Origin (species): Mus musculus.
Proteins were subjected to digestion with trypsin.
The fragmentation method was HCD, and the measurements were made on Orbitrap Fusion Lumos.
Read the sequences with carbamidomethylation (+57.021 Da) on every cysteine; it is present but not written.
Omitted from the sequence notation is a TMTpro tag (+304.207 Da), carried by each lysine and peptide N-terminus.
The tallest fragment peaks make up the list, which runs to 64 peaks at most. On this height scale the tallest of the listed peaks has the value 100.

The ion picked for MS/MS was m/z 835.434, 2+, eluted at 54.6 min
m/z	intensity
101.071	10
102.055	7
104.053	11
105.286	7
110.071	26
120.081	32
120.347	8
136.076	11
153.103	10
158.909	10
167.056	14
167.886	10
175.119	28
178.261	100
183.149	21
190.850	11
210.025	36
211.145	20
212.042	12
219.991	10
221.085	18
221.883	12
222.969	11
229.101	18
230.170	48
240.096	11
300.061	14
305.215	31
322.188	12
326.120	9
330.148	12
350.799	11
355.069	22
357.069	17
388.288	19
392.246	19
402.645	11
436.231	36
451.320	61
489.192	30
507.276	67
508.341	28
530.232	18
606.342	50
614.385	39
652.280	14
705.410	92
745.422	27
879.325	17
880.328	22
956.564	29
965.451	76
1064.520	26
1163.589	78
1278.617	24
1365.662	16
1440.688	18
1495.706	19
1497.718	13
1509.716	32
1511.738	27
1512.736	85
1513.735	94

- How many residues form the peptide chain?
  A total of 12 residues.

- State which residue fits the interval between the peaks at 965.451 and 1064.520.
  The match is valine (V): gap 99.069, residue mass 99.068.

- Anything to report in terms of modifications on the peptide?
  The answer is no.

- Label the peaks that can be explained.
  - y1 +R, 175.119
- y2 +F, 322.188
- y3 +N, 436.231
- y8, 965.451
- y9 +V, 1064.520
- y10 +V, 1163.589
- y11 +D, 1278.617
- b1 +S, 392.246
- b2 +D, 507.276
- b3 +V, 606.342
- b4 +V, 705.410
- int PMT, 330.148
- int PMTAE, 530.232
- immonium E, 102.055
- immonium M, 104.053
- immonium F, 120.081
- intact tag, 305.215

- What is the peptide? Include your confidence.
  SDVVPMTAENFR - high, 99%

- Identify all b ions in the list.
  b1, b2, b3 and b4.

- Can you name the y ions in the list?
  y1, y2, y3, y8, y9, y10 and y11.